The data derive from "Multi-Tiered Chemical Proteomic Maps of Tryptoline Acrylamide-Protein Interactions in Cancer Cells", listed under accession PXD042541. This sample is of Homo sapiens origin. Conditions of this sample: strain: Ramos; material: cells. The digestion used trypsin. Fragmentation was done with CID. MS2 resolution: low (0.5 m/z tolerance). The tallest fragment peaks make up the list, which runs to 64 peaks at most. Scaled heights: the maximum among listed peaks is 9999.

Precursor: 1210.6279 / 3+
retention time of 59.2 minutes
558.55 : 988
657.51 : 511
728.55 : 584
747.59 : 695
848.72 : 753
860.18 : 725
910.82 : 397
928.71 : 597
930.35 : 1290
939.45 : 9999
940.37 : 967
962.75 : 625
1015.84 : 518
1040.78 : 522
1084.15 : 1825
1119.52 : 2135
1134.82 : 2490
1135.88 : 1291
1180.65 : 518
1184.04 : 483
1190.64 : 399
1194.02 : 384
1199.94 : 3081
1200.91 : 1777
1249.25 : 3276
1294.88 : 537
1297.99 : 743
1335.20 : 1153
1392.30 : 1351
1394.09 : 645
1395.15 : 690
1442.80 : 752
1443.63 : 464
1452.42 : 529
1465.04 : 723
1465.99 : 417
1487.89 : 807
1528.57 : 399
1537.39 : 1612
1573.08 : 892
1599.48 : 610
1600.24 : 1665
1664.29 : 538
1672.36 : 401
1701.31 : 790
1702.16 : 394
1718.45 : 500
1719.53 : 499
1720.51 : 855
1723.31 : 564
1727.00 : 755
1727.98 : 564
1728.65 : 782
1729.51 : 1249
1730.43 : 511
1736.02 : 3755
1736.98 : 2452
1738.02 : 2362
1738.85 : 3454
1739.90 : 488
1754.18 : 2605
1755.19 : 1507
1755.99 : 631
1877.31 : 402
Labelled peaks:
y5 558.55
y6 +V 657.51
y7 +A 728.55
y9 +SL 928.71
y10 +S 1015.84
y12 +PS 1199.94
y14++ +SK(+304.21) 860.18
y16 +GT 1877.31
y16++ 939.45
y20++ 1119.52
b4 747.59
b5 +T 848.72
b6 +N 962.75
b8 +GD 1134.82
b9 +C(+57.02) 1294.88
b11 +VA 1465.04
b14 +SSD 1754.18
b29++ 1728.65
y14-H2O 1701.31
y16-H2O++ 930.35
b14-H2O 1736.02
b8 M+1 1135.88
y12 M+1 1200.91
b11 M+1 1465.99
b14 M+1 1755.19
Best hit: (+304.21)-QSNLTNGDC(+57.02)VASSDGTSK(+304.21)PSSSLAVAAQLR, probability 99%
Mods: a TMTpro tag on the N-terminus, carbamidomethylation on C9 and a TMTpro tag on K18
Chemical formula: C137[13C]14H255N41[15N]4O55S
Calculated monoisotopic mass: 3628.8612 Da
Precursor mass error: +0.2 ppm
Matched intensity: 51%
Backbone bonds with an ion: 16 of 29
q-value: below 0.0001
Measured neutral mass: 3628.862 Da
Order not fixed by the main ion series: Q1-L4, G7-D8, S12-D14, G15-T16, S17-K18, P19-S20, S22-L23, A26-L29